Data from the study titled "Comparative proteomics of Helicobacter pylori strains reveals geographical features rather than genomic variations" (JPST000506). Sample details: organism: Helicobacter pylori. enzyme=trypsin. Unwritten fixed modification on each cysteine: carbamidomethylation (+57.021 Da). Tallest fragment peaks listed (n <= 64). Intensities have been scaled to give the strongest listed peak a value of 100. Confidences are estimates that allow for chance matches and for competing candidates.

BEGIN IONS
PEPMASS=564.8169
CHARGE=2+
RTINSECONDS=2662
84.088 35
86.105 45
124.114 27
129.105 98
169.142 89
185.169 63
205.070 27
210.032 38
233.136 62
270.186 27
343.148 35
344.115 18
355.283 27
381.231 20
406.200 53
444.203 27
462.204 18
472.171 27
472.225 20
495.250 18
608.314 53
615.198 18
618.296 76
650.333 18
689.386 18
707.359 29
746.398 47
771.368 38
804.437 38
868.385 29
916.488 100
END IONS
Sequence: VIGIKPDMQK
How sure: good, 90%
Other candidates: none in contention
Monoisotopic mass: 1127.6373 Da | Precursor error: -16.0 ppm | Intensity explained: 22% | Cleavages seen: 4 of 9 | Precursor neutral mass: 1127.619 Da | Residues the ladder does not order: V1-I2, P6-K10
Ions assigned:
* 270.186 = b3
* 472.225 = KPDM internal
* 618.296 = y5
* 746.398 = y6
* 916.488 = y8